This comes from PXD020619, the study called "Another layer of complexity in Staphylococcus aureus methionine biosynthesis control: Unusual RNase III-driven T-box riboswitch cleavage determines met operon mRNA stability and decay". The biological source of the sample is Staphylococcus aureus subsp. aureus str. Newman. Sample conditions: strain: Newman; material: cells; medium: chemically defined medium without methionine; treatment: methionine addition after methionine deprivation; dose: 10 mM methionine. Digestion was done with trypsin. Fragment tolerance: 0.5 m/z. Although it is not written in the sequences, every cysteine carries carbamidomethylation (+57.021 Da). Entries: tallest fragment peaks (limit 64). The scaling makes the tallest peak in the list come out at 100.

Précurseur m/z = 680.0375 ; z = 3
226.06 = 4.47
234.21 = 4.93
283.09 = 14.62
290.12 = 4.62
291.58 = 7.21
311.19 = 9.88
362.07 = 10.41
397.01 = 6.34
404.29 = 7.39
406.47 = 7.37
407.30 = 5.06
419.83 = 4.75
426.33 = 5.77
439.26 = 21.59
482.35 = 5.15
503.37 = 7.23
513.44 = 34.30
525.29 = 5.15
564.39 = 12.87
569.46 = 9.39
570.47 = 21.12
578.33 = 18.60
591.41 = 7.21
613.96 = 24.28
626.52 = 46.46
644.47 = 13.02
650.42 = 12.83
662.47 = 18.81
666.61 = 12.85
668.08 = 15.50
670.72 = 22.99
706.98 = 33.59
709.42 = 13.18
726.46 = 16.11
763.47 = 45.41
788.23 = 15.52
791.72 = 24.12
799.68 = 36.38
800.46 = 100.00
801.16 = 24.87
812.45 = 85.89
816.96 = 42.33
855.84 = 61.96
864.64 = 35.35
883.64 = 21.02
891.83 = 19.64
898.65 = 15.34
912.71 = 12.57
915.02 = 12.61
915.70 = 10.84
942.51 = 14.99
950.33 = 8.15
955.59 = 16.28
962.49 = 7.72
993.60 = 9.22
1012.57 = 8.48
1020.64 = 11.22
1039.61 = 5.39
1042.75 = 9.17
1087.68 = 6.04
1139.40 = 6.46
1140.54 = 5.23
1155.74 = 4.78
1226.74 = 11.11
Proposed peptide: FYQPK(+8)PGTDLAWLSAVTK(+8), firm
Mods: a heavy SILAC label on K5 and a heavy SILAC label on K18 | Formula: C84[13C]12H144N18[15N]4O26 | Mass error: +0.0 ppm | Intensity explained: 49% | Backbone bonds with an ion: 9 of 17 | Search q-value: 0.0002 | Source protein: Putative formate dehydrogenase SAV2309 (SAV2309, Q931G2) | Neutral mass: 2037.091 Da | Order taken from the database: F1-Y2, P4-D9, A15-T17
Matched peaks: y4 at 426.33, y5 at 513.44, y6 at 626.52, y7 at 812.45, y8 at 883.64, y15^2+ at 800.46, y16^2+ at 864.64, b2 at 311.19, b3 at 439.26, b9 at 1042.75, b10 at 1155.74, b10^2+ at 578.33, b11 at 1226.74, b11^2+ at 613.96, b12^2+ at 706.98, b13^2+ at 763.47, b17^2+ at 942.51, y15-18^2+ at 791.72, b10-18^2+ at 569.46, a5 at 644.47